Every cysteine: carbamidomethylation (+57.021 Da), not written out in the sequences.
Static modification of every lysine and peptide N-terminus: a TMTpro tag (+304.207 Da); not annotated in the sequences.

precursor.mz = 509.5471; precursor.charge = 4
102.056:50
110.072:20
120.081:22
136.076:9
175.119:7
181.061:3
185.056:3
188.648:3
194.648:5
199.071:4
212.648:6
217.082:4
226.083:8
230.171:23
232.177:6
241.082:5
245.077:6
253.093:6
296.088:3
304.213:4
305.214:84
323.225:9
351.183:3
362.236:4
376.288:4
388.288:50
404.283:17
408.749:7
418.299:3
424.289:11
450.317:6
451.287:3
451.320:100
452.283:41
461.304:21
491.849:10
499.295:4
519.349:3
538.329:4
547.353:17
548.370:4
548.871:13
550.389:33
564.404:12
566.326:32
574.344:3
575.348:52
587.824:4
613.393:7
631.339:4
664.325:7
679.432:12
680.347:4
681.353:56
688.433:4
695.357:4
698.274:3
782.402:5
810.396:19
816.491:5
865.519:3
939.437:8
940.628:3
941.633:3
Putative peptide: FNDEENKVK
Assignment confidence: 0.99
Calculated monoisotopic mass: 2034.1567 Da | Explained intensity: 59% | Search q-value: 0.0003 | Source protein: Eukaryotic translation initiation factor 3 subunit G (EIF3G1, F4J6A1) | Order not fixed by the main ion series: none
Identified fragments:
102.056:50 (E immonium)
110.072:20 (?)
120.081:22 (F immonium)
136.076:9 (?)
175.119:7 (?)
181.061:3 (?)
185.056:3 (?)
188.648:3 (?)
194.648:5 (?)
199.071:4 (?)
212.648:6 (?)
217.082:4 (internal DE-CO)
226.083:8 (?)
230.171:23 (?)
232.177:6 (?)
241.082:5 (?)
245.077:6 (internal DE)
253.093:6 (?)
296.088:3 (?)
304.213:4 (?)
305.214:84 (tag ion)
323.225:9 (?)
351.183:3 (?)
362.236:4 (?)
376.288:4 (?)
388.288:50 (?)
404.283:17 (?)
408.749:7 (?)
418.299:3 (?)
424.289:11 (a1)
450.317:6 (?)
451.287:3 (?)
451.320:100 (y1)
452.283:41 (b1)
461.304:21 (?)
491.849:10 (y3 2+)
499.295:4 (?)
519.349:3 (?)
538.329:4 (a2)
547.353:17 (internal NK)
548.370:4 (?)
548.871:13 (y4 2+)
550.389:33 (y2)
564.404:12 (?)
566.326:32 (b2)
574.344:3 (?)
575.348:52 (?)
587.824:4 (?)
613.393:7 (y5 2+)
631.339:4 (?)
664.325:7 (b3-NH3)
679.432:12 (?)
680.347:4 (?)
681.353:56 (b3)
688.433:4 (?)
695.357:4 (?)
698.274:3 (?)
782.402:5 (a4)
810.396:19 (b4)
816.491:5 (?)
865.519:3 (?)
939.437:8 (b5)
940.628:3 (?)
941.633:3 (?)

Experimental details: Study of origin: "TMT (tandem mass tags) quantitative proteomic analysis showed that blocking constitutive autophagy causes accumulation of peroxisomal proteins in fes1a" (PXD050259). Sample: Arabidopsis thaliana. Recorded for this sample: material: seedlings; medium: MS solid medium. Proteolysis was carried out with trypsin. Instrument: Q Exactive HF; fragmentation: HCD.